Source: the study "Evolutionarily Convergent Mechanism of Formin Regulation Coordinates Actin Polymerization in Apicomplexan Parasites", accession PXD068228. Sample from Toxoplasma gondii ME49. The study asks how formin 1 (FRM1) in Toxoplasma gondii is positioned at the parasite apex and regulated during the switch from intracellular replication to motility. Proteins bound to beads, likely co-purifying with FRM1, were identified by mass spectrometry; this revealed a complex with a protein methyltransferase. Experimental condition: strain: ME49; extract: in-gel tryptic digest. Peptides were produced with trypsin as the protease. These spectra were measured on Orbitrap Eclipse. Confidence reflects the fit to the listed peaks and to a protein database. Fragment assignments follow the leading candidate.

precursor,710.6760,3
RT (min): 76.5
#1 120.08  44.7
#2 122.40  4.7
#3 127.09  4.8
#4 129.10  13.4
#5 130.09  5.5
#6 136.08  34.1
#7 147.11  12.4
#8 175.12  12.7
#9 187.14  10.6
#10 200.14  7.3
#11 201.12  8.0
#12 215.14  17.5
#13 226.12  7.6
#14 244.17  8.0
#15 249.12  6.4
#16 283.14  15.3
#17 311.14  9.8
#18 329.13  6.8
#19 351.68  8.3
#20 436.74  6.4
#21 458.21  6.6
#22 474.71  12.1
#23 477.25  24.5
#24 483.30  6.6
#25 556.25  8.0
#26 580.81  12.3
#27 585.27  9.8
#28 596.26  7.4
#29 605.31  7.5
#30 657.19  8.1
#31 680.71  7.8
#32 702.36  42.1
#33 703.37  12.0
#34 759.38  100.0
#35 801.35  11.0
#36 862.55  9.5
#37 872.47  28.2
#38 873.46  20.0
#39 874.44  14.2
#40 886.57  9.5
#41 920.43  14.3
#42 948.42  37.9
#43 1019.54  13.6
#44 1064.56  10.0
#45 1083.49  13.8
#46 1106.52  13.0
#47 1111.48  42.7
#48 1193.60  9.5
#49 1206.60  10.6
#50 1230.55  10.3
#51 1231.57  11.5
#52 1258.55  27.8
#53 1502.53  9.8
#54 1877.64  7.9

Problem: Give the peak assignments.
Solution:
147.11,y1 +K
477.25,y4 +GC(cam)L
605.31,y5 +Q
702.36,y6 +P
351.68,y6^2
759.38,y7 +G
872.47,y8 +I
436.74,y8^2
1019.54,y9 +F
801.35,b7
948.42,b8 +F
474.71,b8^2
1111.48,b9 +Y
556.25,b9^2
1258.55,b10 +F
130.09,y1-17
129.10,a2
920.43,a8
1083.49,a9
1230.55,a10
226.12,int(PQ)
283.14,int(GPQ)
311.14,int(FY)
329.13,int(PC(cam)A)
458.21,int(FYF)
120.08,immonium F
136.08,immonium Y
1231.57,a10 iso1

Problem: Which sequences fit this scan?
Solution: GVC(cam)RPC(cam)AFYFIGPQGC(cam)LK
ID confidence: confident, 99%

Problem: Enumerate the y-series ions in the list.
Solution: y1, y4, y5, y6, y7, y8 and y9.